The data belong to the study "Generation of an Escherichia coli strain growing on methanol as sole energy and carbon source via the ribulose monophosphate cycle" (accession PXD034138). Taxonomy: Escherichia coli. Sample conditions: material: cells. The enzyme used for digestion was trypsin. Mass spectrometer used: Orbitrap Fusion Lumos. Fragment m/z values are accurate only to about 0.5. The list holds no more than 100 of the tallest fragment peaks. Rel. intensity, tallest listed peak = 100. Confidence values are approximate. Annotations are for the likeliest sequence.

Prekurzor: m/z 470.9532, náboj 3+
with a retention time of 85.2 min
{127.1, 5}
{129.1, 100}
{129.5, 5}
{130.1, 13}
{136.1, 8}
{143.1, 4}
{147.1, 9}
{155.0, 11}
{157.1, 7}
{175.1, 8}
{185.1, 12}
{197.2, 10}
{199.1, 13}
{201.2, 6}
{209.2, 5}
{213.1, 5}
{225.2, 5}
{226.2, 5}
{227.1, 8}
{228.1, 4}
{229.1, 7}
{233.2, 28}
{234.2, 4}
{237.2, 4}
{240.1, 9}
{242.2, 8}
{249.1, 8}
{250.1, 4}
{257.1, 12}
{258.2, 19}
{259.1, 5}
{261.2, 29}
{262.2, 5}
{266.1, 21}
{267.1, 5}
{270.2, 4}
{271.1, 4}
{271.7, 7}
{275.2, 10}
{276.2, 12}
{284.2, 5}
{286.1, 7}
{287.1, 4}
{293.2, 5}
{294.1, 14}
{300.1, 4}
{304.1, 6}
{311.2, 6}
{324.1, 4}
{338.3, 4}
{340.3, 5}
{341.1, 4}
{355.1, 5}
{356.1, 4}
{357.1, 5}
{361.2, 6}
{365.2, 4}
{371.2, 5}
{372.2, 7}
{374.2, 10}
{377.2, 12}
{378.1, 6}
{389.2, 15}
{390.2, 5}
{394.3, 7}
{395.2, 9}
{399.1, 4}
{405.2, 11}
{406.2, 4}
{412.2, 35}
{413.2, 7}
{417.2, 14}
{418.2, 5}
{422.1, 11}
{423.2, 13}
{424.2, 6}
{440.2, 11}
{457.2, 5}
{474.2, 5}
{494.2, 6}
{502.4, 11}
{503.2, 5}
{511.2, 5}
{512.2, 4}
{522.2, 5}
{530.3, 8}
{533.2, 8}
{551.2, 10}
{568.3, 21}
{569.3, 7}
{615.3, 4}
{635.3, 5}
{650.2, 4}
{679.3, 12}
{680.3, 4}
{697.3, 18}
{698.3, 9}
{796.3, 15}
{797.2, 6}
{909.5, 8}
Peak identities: {"y(1)": 147.1, "y(2)": 275.2, "y(3)": 412.2, "y(4)": 511.2, "y(5)": 568.3, "y(6)": 697.3, "y(7)": 796.3, "y(8)": 909.5, "b(2)": 242.2, "b(3)": 389.2, "b(4)": 502.4, "b(5)": 615.3, "y(1)-18": 129.1, "y(2)-18": 257.1, "y(3)-17": 395.2, "y(5)-17": 551.2, "y(6)-18": 679.3, "b(3)-18": 371.2, "b(3)-17": 372.2, "a(3)": 361.2, "b(3) M+1": 390.2, "b(4) M+1": 503.2, "y(5) M+1": 569.3, "y(6) M+1": 698.3, "y(7) M+1": 797.2}
First choice: IKFLLVEGVHQK - confident
Precursor error: -1.2 ppm
Share of listed intensity explained: 38%
Bonds covered: 10 of 11
Source protein: D-3-phosphoglycerate dehydrogenase (serA, P0A9T2)
Location: 11-22
Protein's organism: Escherichia coli
Measured neutral mass: 1409.838 Da
Stretches of unproven order: I1-K2